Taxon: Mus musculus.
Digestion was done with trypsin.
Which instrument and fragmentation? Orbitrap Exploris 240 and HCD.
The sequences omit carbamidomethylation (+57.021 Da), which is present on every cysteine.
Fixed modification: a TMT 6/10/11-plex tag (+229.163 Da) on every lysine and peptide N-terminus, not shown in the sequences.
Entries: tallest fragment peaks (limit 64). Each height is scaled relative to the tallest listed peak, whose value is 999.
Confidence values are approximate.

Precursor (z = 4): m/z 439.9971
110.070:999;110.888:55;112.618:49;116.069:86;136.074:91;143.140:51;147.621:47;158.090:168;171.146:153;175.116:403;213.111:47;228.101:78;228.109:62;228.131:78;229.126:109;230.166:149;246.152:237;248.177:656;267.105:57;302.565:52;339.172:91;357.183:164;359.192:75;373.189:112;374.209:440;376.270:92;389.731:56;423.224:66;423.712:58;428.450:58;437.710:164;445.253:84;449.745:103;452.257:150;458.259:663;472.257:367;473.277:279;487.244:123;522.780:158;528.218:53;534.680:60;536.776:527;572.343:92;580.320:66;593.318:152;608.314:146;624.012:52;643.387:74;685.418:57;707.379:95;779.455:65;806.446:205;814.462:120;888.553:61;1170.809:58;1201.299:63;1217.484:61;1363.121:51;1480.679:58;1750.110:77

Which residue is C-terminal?
R = arginine.

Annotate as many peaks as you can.
H immonium at 110.070, Y immonium at 136.074, y1-NH3 at 158.090, y1 at 175.116, int. VQ at 228.131, y2-NH3 at 229.126, whole tag at 230.166, y2 at 246.152, int. HE at 267.105, y3-NH3 at 357.183, y3 at 374.209, b6++ at 472.257, y4 at 473.277, b7++ at 536.776, y5 at 572.343, b8++ at 593.318, b4 at 643.387, y6 at 685.418, b5 at 806.446, y7 at 814.462

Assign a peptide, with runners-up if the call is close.
  VVSQYHELVVQAR, probability 99%

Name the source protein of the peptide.
MICOS complex subunit Mic60 (Immt, Q8CAQ8), residues 353 to 365.

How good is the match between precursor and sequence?
With a calculated m/z of 440.0031, the error comes to -13.7 ppm.

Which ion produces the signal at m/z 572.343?
m/z 572.343 corresponds to y5, i.e. the last 5 residues (VVQAR), charge 1+.

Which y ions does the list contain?
y1, y2, y3, y4, y5, y6 and y7.